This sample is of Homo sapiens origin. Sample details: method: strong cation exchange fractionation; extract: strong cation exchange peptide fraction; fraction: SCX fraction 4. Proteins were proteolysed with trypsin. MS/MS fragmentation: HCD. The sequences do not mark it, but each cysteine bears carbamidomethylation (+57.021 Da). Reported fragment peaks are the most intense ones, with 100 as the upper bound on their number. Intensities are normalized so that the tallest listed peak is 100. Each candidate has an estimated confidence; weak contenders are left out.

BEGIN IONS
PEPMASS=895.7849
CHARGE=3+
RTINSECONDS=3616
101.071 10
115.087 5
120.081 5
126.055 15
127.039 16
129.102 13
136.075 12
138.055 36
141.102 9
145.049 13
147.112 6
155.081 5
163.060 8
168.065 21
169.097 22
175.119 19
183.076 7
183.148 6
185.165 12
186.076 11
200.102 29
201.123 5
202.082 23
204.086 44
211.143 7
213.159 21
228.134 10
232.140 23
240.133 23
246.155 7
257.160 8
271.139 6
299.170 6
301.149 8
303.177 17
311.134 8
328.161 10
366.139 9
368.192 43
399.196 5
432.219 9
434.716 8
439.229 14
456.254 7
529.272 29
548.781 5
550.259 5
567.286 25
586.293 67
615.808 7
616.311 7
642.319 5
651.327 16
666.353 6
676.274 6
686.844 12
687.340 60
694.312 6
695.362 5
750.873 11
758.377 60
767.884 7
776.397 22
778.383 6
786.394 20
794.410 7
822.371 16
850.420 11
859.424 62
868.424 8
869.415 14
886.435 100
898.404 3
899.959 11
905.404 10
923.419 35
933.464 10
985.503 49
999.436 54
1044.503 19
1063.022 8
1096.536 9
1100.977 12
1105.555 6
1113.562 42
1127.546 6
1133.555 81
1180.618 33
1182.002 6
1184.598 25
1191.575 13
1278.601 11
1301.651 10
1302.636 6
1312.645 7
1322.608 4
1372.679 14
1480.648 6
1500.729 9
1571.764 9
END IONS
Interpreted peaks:
175.119	y1 +R
232.140	y2 +G
303.177	y3 +A
432.219	y4 +E
529.272	y5 +P
586.293	y6 +G
687.340	y7 +T
758.377	y8 +A
886.435	y9 +Q
985.503	y10 +V
1113.562	y11 +Q
1184.598	y12 +A
1312.645	y13 +Q
776.397	y16²⁺ +PAA
694.312	b7
822.371	b8 +Q
923.419	b9 +T
1133.555	b11 +PL
567.286	b11²⁺
615.808	b12²⁺ +P
1301.651	b13 +A
651.327	b13²⁺
1372.679	b14 +A
686.844	b14²⁺
1500.729	b15 +Q
750.873	b15²⁺
1571.764	b16 +A
786.394	b16²⁺
850.420	b17²⁺ +Q
899.959	b18²⁺ +V
1191.575	b24²⁺
868.424	y9-H2O
869.415	y9-NH3
434.716	y9-H2O²⁺
1096.536	y11-NH3
767.884	y16-NH3²⁺
183.076	b2-H2O
905.404	b9-H2O
642.319	b13-H2O²⁺
1105.555	a11
141.102	internal-PA-CO
155.081	internal-GP
169.097	internal-PA
183.148	internal-PL-CO
200.102	internal-AQ
211.143	internal-PL
228.134	internal-QV
240.133	internal-PAA
271.139	internal-AAQ
299.170	internal-AQV
301.149	internal-QAT
328.161	internal-QAQ
368.192	internal-PAAQ
399.196	internal-AQAQ
439.229	internal-PAAQA
101.071	Imm-Q
616.311	b12²⁺ iso1
Putative IDs:
1. AEGLGHEQTPLPAAQAQVQATGPEAGR at M+1 (90%)
Modifications: none | Elemental formula: C113H182N36O40 | Calculated monoisotopic mass: 2683.3314 Da | Cleavages seen: 19 of 26 | Protein match: Microtubule-associated protein 6 (MAP6, Q96JE9) | Organism: Homo sapiens | Neutral mass: 2684.333 Da (M+1 peak) | Order not shown by the fragments: A1-E7, P10-L11